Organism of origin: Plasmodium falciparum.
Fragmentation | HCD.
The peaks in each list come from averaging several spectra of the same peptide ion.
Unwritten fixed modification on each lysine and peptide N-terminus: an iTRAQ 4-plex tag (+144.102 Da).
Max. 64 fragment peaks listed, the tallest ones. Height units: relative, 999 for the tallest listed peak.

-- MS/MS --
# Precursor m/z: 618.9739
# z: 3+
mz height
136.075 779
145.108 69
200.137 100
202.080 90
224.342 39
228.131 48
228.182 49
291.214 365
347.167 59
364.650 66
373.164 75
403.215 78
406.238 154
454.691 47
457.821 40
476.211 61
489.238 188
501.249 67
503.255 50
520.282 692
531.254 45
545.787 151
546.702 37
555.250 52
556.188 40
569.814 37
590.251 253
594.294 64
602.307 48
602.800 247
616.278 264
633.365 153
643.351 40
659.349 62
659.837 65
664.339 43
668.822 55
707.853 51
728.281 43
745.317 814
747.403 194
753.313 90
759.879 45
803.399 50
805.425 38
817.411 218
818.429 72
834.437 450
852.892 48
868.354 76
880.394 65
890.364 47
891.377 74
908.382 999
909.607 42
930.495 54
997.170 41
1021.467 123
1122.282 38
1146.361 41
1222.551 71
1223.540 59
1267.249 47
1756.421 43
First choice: QNNDEYISNINDK 0.99
PTMs: only the fixed ones; Elemental formula: C72[13C]6H123N21[15N]2O29; Calculated mass: 1853.8999 Da; Share of listed intensity explained: 69%
Ions assigned:
136.075 → imm. Y
145.108 → cleaved tag
200.137 → int. NI-CO
202.080 → int. SN
228.131 → int. NI
291.214 → y1
406.238 → y2
501.249 → b3
503.255 → y3-NH3
520.282 → y3
616.278 → b4
633.365 → y4
668.822 → y10-H2O++
745.317 → b5
747.403 → y5
817.411 → y6-NH3
834.437 → y6
880.394 → a6
890.364 → b6-H2O
908.382 → b6
930.495 → y7-NH3
1021.467 → b7
1222.551 → b9
1223.540 → b9 iso1